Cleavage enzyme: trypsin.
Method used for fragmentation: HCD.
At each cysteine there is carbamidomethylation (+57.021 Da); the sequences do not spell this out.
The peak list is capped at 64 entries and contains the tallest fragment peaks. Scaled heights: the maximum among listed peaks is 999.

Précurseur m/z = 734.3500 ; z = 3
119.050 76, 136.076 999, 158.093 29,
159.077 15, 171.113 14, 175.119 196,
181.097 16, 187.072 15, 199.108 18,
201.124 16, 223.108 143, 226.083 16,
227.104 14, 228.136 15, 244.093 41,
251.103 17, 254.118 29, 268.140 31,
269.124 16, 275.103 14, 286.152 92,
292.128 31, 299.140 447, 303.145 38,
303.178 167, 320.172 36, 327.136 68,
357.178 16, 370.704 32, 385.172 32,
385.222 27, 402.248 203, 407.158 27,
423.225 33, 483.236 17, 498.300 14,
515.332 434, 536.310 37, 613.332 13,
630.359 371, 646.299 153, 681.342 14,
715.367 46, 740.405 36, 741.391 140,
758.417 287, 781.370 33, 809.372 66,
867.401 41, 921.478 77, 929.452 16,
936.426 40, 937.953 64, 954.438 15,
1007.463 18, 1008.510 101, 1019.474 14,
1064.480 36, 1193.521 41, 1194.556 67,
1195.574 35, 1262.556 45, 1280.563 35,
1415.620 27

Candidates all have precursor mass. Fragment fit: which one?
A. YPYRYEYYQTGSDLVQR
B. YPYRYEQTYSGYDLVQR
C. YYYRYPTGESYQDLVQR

The answer is C.

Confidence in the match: near certain, 99%
Peaks accounted for: 136.076 -> Y immonium, 158.093 -> y1-NH3, 159.077 -> internal TG, 171.113 -> internal PT-CO, 175.119 -> y1, 181.097 -> internal PT-H2O, 187.072 -> internal GE, 199.108 -> internal PT, 223.108 -> internal SY-CO, 228.136 -> internal VQ, 244.093 -> internal QD, 251.103 -> internal SY, 286.152 -> y2-NH3, 292.128 -> internal YQ, 299.140 -> a2, 303.178 -> y2, 320.172 -> internal YR, 327.136 -> b2, 357.178 -> internal QDL, 370.704 -> y6-H2O 2+, 385.172 -> internal PTGE, 385.222 -> y3-NH3, 402.248 -> y3, 407.158 -> internal YQD, 483.236 -> internal YYR, 498.300 -> y4-NH3, 515.332 -> y4, 613.332 -> y5-NH3, 630.359 -> y5, 646.299 -> b4, 740.405 -> y6-H2O, 741.391 -> y6-NH3, 758.417 -> y6, 781.370 -> a5, 809.372 -> b5, 921.478 -> y7, 929.452 -> y15-NH3 2+, 937.953 -> y15 2+, 1007.463 -> b7, 1008.510 -> y8, 1019.474 -> y16 2+, 1064.480 -> b8, 1193.521 -> b9, 1194.556 -> y10, 1262.556 -> b10-H2O, 1280.563 -> b10